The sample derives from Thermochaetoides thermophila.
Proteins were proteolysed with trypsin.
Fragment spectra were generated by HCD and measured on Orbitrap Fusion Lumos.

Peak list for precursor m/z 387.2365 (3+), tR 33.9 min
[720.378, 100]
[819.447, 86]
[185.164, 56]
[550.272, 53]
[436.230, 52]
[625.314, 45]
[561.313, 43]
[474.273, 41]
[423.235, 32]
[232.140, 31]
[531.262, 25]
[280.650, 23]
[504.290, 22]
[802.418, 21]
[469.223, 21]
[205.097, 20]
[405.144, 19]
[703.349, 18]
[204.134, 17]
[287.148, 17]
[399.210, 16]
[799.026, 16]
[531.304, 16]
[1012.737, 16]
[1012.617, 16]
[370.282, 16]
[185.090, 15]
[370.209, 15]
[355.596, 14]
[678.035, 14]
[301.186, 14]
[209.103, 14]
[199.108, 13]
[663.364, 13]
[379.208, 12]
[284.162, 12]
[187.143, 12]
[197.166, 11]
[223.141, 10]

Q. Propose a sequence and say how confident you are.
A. VIKVGINGFGR [high, 99%]

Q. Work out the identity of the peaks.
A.
y2 232.140
y3 379.208
y4 436.230
y5 550.272
y7 720.378
y8 819.447
y9^2 474.273
y7-17 703.349
y8-17 802.418
a2 185.164
GF internal 205.097

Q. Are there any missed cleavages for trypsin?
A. 1, on the C-terminal side of K3.

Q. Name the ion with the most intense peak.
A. The signal at m/z 720.378 is annotated y7: the last 7 residues (GINGFGR), charge 1+.